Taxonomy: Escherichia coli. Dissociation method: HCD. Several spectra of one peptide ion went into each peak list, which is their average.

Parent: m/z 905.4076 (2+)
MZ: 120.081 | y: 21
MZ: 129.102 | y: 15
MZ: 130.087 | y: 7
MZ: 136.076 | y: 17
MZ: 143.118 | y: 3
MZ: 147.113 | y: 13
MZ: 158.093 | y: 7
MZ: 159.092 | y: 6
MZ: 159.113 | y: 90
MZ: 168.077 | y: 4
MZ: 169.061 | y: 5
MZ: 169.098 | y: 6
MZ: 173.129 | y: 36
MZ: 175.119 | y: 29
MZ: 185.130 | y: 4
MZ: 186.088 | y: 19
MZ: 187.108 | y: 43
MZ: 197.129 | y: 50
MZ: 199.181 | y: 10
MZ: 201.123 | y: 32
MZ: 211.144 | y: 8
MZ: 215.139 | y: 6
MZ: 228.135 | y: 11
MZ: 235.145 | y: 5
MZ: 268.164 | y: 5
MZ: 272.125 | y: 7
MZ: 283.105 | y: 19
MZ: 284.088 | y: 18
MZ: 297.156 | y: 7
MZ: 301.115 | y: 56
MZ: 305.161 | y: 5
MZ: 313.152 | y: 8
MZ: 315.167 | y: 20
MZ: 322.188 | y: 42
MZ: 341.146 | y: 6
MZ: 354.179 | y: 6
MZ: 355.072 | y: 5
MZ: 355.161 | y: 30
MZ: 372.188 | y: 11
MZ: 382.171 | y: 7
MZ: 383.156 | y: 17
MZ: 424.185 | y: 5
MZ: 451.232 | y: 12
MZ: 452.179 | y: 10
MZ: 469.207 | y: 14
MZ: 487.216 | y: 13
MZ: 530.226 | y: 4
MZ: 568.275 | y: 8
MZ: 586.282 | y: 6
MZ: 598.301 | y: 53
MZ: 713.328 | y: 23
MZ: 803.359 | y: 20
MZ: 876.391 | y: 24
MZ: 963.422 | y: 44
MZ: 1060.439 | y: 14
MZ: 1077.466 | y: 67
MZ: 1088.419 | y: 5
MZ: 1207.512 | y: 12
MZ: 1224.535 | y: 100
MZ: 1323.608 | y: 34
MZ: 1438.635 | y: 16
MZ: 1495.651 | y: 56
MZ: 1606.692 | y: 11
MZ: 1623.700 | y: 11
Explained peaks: imm(F) (120.081) | imm(Y) (136.076) | y1-NH3 (158.093) | a2 (159.113) | b2-H2O (169.098) | y1 (175.119) | int(QG) (186.088) | b2 (187.108) | int(VQ) (228.135) | int(GDV) (272.125) | b3-H2O (297.156) | int(QGD) (301.115) | y2-NH3 (305.161) | b3 (315.167) | y2 (322.188) | b4-H2O (354.179) | b4-NH3 (355.161) | b4 (372.188) | int(FEF) (424.185) | y3 (451.232) | b5-H2O (469.207) | b5 (487.216) | y8-H2O++ (530.226) | b6-H2O (568.275) | b6 (586.282) | y4 (598.301) | y5 (713.328) | y13-H2O++ (803.359) | y6 (876.391) | y7 (963.422) | y8-NH3 (1060.439) | y8 (1077.466) | y9-NH3 (1207.512) | y9 (1224.535) | y10 (1323.608) | y11 (1438.635) | y12 (1495.651) | y13-NH3 (1606.692) | y13 (1623.700)
Assignment: SVQGDVFNSYDFEFR
Confidence in the match: secure, 99%
Other contenders: nothing close
PTMs: none; Theoretical neutral mass: 1808.8006 Da; Share of listed intensity explained: 76%; Order not fixed by the main ion series: S1-V2